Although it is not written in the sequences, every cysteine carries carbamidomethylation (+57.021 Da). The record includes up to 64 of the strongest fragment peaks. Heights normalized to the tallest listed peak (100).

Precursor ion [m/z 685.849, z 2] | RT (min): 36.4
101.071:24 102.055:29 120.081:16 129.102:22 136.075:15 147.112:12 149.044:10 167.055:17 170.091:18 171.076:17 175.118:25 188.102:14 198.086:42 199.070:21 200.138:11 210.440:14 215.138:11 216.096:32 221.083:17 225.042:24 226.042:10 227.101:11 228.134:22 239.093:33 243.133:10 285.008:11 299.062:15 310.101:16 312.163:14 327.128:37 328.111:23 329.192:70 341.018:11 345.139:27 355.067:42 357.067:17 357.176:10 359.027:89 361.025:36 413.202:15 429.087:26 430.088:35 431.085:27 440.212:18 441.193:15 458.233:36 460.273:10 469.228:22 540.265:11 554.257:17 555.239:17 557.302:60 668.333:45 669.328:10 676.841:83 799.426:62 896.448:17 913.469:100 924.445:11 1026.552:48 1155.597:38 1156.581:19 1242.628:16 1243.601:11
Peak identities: 175.118 = y_1 +R, 329.192 = y_3 +GP, 557.302 = y_5 +VE, 799.426 = y_7 +IE, 1026.552 = y_9 +LN, 1155.597 = y_10 +E, 1242.628 = y_11 +S, 216.096 = b_2 +QS, 345.139 = b_3 +E, 312.163 = y_3-NH3, 198.086 = b_2-H2O, 199.070 = b_2-NH3, 327.128 = b_3-H2O, 328.111 = b_3-NH3, 440.212 = b_4-H2O, 441.193 = b_4-NH3, 554.257 = b_5-H2O, 555.239 = b_5-NH3, 101.071 = a_1, 188.102 = a_2, 676.841 = precursor-H2O++, 200.138 = internal LN-CO, 215.138 = internal EL-CO, 228.134 = internal LN, 243.133 = internal EL, 357.176 = internal ELN, 102.055 = immonium E
Peptide candidates: {"QSELNIEVEGPR": "very strong, 99%"}
Monoisotopic mass: 1369.6838 Da
Explained intensity: 48%
Backbone bonds with an ion: 7 of 11
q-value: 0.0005
Neutral mass: 1369.683 Da

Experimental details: Digestion enzyme: trypsin. Instrument | Q Exactive HF-X.